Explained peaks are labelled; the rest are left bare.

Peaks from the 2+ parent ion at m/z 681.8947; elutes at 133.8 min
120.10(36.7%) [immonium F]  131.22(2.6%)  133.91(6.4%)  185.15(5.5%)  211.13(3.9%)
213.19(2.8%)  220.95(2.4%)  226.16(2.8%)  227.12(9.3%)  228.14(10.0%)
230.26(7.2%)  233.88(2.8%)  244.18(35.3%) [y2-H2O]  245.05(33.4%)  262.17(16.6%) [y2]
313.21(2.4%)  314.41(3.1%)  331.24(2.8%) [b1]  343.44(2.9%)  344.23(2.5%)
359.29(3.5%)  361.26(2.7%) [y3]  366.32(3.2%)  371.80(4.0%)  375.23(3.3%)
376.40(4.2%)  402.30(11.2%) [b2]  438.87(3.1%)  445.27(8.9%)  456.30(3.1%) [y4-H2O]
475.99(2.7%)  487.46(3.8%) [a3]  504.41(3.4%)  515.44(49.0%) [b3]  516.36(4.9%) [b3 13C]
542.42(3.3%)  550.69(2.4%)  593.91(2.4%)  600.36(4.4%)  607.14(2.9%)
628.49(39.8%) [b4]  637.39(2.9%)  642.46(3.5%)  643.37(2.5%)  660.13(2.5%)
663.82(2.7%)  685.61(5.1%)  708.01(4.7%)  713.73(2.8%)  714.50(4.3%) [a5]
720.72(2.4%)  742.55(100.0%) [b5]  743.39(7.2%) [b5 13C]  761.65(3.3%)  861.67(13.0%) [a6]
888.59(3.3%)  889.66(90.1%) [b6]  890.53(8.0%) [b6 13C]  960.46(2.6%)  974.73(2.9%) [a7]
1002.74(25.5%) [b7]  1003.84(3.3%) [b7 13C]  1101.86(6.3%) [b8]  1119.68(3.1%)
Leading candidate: (tmt)-TALINFLVQD, 0.99
PTMs: a TMT 6/10/11-plex tag on the N-terminus | Theoretical neutral mass: 1361.7758 Da | Mass error: -0.7 ppm | Species: Homo sapiens | Residues the ladder does not order: Q9-D10

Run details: Organism of origin: Homo sapiens. Digested with trypsin. The instrument in this experiment was Orbitrap Fusion; ions were fragmented by HCD. MS2 resolution: low (0.5 m/z tolerance).